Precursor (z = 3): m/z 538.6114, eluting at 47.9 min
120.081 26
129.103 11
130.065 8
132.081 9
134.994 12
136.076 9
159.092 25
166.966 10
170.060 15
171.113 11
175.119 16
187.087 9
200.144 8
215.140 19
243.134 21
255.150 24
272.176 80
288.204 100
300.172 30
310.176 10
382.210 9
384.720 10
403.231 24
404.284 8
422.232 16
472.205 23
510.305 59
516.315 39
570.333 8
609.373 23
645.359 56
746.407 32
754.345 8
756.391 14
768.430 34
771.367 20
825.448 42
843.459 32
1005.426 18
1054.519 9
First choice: WILENDPTELDLR, firm
PTMs: none | Molecular formula: C72H112N18O24 | Theoretical neutral mass: 1612.8097 Da | Matched intensity: 63% | Cleavages seen: 8 of 12 | Order not fixed by the main ion series: W1-I2, L3-D6
Labelled peaks:
- 175.119: y1
- 288.204: y2
- 403.231: y3
- 516.315: y4
- 645.359: y5
- 746.407: y6
- 843.459: y7
- 422.232: y7(2+)
- 300.172: b2
- 771.367: b6
- 825.448: y7-18
- 1054.519: y9-18
- 754.345: b6-17
- 272.176: a2
- 215.140: int LE-28
- 243.134: int LE
- 472.205: int LEND
- 159.092: imm. W

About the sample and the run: Biological source: Homo sapiens. Digest: trypsin. These are HCD spectra.